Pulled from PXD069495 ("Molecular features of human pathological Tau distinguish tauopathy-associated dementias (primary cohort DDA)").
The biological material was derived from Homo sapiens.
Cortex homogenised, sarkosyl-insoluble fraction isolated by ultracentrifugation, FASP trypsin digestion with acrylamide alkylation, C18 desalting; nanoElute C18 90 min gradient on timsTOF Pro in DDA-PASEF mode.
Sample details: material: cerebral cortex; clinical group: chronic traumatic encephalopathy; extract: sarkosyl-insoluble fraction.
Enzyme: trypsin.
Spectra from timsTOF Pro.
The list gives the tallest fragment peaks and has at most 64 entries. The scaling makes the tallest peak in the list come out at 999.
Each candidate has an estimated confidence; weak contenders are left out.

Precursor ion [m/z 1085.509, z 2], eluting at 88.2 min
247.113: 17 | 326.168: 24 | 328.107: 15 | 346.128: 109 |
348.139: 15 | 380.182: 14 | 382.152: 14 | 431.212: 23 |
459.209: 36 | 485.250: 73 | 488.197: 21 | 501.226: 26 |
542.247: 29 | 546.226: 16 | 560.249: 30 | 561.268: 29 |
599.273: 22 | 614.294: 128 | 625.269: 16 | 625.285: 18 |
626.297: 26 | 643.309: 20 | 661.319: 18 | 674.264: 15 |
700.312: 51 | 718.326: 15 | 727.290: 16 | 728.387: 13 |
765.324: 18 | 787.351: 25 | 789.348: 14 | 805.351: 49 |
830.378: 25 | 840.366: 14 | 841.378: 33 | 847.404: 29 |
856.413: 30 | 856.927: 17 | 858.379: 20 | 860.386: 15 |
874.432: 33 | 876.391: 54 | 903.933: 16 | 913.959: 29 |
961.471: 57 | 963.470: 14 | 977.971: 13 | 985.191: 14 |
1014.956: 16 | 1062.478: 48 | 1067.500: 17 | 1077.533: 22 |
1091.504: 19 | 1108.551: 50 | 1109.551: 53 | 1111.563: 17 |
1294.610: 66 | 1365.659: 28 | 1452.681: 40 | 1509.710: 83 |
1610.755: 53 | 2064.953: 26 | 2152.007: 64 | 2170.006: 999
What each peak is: y4 (485.250), y5 +E (614.294), y7 +FL (874.432), y8 +S (961.471), y9 +F (1108.551), y10 +W (1294.610), y11 +A (1365.659), y12 +S (1452.681), y13 +G (1509.710), y14 +T (1610.755), y15²⁺ +T (856.413), b3 +SEE (346.128), b4 +I (459.209), b5 +T (560.249), b7 +TG (718.326), b8 +S (805.351), b9 +A (876.391), b10 +W (1062.478), y9-NH3 (1091.504), y15-H2O²⁺ (847.404), y16-H2O²⁺ (903.933), y18-H2O (2064.953), b5-H2O (542.247), b7-H2O (700.312), b8-H2O (787.351), b9-H2O (858.379), a4 (431.212), p (2170.006), y9 isotope (1109.551)
Sequence: SEEITTGSAWFSFLESHNK
Conf.: high
Could also be: none in contention
Molecular formula: C97H140N24O33
Backbone bonds with an ion: 12 of 18
Protein: Astrocytic phosphoprotein PEA-15 (PEA15, Q15121)
Protein positions: 36-54
Taxon: Homo sapiens
Order taken from the database: S1-E3, F13-L14, S16-K19